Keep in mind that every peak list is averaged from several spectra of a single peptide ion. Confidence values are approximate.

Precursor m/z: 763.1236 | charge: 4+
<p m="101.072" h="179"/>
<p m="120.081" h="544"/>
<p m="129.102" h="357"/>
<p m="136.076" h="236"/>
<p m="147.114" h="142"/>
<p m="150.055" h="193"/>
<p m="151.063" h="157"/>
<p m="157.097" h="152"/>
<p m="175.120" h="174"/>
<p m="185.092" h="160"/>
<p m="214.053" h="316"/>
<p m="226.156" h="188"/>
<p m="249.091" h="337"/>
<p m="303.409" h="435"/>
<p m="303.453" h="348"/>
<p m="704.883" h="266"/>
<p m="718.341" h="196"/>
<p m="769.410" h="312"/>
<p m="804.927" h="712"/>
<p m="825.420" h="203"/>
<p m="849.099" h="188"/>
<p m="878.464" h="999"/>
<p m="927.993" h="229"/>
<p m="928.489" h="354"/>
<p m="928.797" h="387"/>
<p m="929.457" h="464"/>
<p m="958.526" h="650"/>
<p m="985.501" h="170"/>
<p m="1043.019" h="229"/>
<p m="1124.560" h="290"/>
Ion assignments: 175.120: y_1; 704.883: y_11++; 769.410: y_12++; 804.927: y_13++; 878.464: y_14++; 927.993: y_15++; 985.501: y_16++; 1043.019: y_17++; 1124.560: y_18++; 249.091: b_2; 185.092: b_2-CH4SO; 226.156: int(PK); 718.341: int(PKYDDV); 101.072: imm(Q); 120.081: imm(F); 136.076: imm(Y); 928.489: y_15++ isotope
Interpretation: TM(+15.99)QEAPKYDDVFAEVNRYFIEQIAR
P(correct): 90%
Not ruled out: none found
Elemental formula: C136H205N35O43S | Calculated monoisotopic mass: 3048.4651 Da | Residues the ladder does not order: T1-M2, Q3-K7, V15-A24

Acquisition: Source species: Escherichia coli. Fragmentation type: HCD.